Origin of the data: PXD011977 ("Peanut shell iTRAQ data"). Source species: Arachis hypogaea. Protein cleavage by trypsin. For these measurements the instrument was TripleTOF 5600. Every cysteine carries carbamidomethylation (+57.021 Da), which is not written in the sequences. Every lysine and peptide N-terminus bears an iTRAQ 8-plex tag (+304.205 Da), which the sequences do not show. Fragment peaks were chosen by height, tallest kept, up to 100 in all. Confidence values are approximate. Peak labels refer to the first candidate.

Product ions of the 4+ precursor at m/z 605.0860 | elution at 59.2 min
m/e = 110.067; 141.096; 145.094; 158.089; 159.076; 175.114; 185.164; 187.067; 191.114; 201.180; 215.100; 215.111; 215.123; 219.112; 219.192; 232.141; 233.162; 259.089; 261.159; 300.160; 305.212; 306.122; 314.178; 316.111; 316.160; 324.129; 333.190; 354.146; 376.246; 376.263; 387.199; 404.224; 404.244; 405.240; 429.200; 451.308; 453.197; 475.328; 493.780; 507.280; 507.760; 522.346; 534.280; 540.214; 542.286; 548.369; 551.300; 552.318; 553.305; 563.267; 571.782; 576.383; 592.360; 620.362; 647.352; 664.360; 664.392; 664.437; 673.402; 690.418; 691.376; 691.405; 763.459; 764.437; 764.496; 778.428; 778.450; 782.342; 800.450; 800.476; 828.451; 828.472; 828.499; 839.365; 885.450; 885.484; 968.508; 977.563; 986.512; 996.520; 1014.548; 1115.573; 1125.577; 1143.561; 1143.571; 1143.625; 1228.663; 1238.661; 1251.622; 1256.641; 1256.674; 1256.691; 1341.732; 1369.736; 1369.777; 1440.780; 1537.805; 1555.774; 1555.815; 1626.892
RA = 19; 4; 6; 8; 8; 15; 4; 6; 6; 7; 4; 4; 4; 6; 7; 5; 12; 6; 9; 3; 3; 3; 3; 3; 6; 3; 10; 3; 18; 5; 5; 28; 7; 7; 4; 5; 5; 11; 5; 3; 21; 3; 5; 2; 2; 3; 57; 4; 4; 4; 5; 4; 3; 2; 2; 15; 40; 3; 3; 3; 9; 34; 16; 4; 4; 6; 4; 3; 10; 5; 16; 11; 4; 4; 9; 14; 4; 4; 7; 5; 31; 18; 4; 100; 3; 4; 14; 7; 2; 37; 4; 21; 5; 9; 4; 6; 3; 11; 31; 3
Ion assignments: {"232.141": "y2 +GR", "333.190": "y3 +T", "404.224": "y4 +A", "551.300": "y5 +F", "763.459": "y7 +VL", "376.246": "b1 +A", "691.405": "b4 +VTD", "828.451": "b5 +H", "885.484": "b6 +G", "507.760": "b7^2+ +E", "1143.561": "b8 +E", "1256.641": "b9 +L", "1369.736": "b10 +I", "1440.780": "b11 +A", "1555.774": "b12 +D", "215.111": "y2-17", "316.160": "y3-17", "387.199": "y4-17", "647.352": "y6-17", "996.520": "b7-18", "563.267": "b8-18^2+", "1537.805": "b12-18", "548.369": "a3", "1115.573": "a8", "1341.732": "a10", "159.076": "internal TG", "219.112": "internal FA", "261.159": "internal LF", "306.122": "internal HGE-18", "324.129": "internal HGE", "429.200": "internal GEEL", "305.212": "cleaved tag"}
Ranking:
1. AVTDHGEELIADVVLFATGR 99%
Elemental formula: C100[13C]7H173N28[15N]O34 | Precursor mass error: +10.1 ppm | Matched intensity: 49% | Backbone bonds with an ion: 15 of 19 | From protein: Glutathione reductase (Ahy_B09g094549, A0A444XBH6) | Protein positions: 277-296